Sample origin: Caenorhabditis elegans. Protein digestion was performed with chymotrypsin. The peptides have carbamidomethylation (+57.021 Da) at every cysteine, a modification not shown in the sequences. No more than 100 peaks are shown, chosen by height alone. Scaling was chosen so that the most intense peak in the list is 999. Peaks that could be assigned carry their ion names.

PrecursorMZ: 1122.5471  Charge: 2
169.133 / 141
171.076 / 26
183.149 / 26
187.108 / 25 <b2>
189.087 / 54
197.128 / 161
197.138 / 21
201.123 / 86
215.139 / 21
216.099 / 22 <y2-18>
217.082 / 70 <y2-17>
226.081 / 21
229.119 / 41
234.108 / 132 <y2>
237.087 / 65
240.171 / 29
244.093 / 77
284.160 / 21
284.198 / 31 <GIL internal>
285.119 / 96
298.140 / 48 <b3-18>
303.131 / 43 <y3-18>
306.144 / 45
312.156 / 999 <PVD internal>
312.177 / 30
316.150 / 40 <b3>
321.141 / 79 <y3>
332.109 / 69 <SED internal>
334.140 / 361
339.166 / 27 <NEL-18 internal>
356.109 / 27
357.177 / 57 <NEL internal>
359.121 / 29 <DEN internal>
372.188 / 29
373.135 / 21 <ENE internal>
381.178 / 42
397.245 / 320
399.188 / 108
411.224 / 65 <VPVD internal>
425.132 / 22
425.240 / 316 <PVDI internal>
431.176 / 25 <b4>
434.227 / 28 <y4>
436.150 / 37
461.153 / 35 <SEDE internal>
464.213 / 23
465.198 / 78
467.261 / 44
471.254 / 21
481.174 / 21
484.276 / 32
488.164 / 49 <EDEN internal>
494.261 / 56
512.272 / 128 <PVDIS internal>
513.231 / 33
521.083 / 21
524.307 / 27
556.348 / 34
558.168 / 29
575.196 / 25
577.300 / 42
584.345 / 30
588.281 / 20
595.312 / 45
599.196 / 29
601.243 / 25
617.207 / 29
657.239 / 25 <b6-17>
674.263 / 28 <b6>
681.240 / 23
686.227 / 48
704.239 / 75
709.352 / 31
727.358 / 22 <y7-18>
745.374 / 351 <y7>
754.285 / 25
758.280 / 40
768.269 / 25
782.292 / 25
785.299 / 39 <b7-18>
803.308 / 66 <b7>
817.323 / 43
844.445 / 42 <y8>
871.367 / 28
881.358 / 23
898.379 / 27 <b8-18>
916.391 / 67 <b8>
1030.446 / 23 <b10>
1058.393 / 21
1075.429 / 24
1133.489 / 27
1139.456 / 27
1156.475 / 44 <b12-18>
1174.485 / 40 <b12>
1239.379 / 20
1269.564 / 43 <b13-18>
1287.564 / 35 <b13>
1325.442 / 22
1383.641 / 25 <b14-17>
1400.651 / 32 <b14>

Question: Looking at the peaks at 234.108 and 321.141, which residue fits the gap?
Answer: Spacing 87.033 -> serine (S), residue mass 87.032.

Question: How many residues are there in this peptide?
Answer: The peptide is 22 residues long.

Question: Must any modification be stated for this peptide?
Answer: The answer is no.

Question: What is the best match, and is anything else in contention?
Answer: VSEDENELGGSGILVPVDISTN (99%)

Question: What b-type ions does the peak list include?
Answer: b2, b3, b4, b6, b7, b8, b10, b12, b13 and b14.

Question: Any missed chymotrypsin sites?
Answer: 2 missed: after L8 and L14.

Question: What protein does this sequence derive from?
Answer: NLE domain-containing protein (gldi-1, Q9TYV3), residues 12 to 33.